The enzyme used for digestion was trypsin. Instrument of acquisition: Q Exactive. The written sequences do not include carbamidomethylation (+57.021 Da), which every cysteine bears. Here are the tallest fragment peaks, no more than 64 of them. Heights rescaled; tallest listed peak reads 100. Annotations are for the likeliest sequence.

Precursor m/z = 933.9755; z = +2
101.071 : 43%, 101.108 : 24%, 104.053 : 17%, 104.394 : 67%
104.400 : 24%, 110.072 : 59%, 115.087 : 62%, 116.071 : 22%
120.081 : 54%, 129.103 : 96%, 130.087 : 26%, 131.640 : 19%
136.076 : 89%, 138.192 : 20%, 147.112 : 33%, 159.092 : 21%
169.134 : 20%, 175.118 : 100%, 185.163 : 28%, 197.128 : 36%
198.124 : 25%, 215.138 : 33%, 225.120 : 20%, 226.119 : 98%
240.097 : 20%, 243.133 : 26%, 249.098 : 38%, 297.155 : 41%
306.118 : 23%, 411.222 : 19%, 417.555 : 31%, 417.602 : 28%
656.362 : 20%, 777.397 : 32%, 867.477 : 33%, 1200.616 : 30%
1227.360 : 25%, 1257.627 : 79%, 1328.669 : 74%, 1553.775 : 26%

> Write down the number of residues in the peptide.
It has 17 residues.

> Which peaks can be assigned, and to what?
175.118 y1 +R; 867.477 y7; 1200.616 y10 +GFE; 1257.627 y11 +G; 1328.669 y12 +A; 1553.775 y14 +PQ; 777.397 y14++; 243.133 b2 +EL; 411.222 b4 +AP; 225.120 b2-H2O; 215.138 a2; 297.155 internal APQ; 101.071 immonium Q; 110.072 immonium H; 120.081 immonium F

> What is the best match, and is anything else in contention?
ELAPQAGGFEHNLQSLR (confidence 99%)

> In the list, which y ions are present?
y1, y7, y10, y11, y12 and y14.

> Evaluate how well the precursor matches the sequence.
Computed m/z 933.9765, giving -1.1 ppm error.

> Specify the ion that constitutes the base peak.
The peak at m/z 175.118 comes from y1, that is, the last residue (R), charge 1+.

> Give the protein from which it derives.
Deoxyguanosinetriphosphate triphosphohydrolase-like protein (BB0073, Q7WR83), residues 126 to 142.